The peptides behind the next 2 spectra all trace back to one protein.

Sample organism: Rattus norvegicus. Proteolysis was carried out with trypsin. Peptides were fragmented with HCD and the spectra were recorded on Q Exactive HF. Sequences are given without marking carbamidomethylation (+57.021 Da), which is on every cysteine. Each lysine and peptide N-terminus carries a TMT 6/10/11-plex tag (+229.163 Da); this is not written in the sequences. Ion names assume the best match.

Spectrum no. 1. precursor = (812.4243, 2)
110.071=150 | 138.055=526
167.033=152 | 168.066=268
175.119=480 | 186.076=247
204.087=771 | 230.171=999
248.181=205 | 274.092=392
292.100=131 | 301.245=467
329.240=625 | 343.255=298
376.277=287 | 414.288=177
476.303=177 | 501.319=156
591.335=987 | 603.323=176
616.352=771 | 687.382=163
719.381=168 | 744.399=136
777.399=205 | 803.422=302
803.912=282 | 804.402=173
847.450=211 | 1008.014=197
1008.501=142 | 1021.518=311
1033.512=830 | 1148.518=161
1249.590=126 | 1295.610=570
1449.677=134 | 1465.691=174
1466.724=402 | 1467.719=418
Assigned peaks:
ion	m/z
y_1+	175.119
tag ion	230.171
a_1+	301.245
b_1+	329.240
b_2+	476.303
b_3+	591.335
y_5+	603.323
b_4+	719.381
y_7+	777.399
precursor-H2O++	803.422
precursor-NH3++	803.912
b_5+	847.450
b_7+	1021.518
y_9+	1033.512
y_10+	1148.518
b_9+	1249.590
y_11+	1295.610
Top candidate: VFDQQSSPMVTR, probability 99%

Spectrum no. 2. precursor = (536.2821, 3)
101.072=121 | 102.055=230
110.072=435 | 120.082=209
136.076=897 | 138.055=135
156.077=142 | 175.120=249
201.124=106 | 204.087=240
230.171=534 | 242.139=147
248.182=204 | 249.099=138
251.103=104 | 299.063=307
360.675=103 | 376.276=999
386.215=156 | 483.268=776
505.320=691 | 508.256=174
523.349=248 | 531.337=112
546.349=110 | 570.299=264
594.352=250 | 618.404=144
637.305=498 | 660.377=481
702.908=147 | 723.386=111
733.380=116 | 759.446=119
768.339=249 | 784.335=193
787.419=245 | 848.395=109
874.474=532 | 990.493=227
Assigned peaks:
ion	m/z
E immonium	102.055
Y immonium	136.076
y_1+	175.120
tag ion	230.171
y_5++	242.139
y_4+	386.215
y_5+	483.268
b_3+	531.337
y_6+	570.299
b_4+	660.377
b_5+	759.446
y_8+	848.395
b_6+	874.474
Top candidate: TLSEVDYSPGPGR, probability 99%

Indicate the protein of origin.
Phosphatidylinositol 3,4,5-trisphosphate 5-phosphatase 2 (Inppl1, Q9WVR3).

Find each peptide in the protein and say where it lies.
VFDQQSSPMVTR (235-246), TLSEVDYSPGPGR (1130-1142).

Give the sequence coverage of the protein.
2% of the sequence (25 out of 1257 residues).